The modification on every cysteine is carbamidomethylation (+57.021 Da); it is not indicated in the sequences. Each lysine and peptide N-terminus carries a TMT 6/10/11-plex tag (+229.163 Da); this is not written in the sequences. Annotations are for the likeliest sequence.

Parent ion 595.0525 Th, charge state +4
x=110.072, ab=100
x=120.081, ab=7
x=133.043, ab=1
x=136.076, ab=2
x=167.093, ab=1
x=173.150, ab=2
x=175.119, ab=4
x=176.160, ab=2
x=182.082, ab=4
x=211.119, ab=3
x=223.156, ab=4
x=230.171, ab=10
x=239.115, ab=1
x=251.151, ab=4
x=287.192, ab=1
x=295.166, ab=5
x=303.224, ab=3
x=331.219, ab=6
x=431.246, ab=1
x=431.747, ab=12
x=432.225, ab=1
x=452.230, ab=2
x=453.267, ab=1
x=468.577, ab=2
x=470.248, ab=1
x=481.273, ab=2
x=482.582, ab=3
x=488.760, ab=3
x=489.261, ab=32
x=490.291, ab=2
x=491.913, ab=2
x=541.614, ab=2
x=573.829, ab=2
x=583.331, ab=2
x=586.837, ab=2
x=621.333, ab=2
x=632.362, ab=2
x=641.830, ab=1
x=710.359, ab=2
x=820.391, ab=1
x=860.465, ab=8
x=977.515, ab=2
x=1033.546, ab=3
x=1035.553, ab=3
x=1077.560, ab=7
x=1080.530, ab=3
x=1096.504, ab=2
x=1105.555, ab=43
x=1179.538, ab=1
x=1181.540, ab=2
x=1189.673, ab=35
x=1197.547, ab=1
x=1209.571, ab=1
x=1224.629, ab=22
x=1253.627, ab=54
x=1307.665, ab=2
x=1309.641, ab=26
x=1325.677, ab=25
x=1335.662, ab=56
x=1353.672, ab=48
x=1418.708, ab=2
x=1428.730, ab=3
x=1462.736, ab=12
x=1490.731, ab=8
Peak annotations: 175.12 is y1 +R; 470.25 is y4 +SHA; 583.33 is y5 +I; 481.27 is b2 +NH; 1080.53 is b7; 1209.57 is b8 +E; 110.07 is imm. H; 133.04 is imm. C(cam); 230.17 is tag ion
Proposed peptide: NHIENQDECVLNVISHAR (probable)
PTMs: only the fixed ones
Chemical formula: C96[13C]4H162N31[15N]O33S
Calculated monoisotopic mass: 2376.1807 Da
Mass error: +0.1 ppm
Organism: Homo sapiens
Measured neutral mass: 2376.181 Da

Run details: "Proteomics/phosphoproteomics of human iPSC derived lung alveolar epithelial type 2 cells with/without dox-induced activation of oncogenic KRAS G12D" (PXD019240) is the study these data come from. In terms of species, the sample is from Homo sapiens. Enzyme: trypsin. These spectra were measured on Q Exactive HF-X. The software merged each recognised isotope cluster into one peak at charge 1.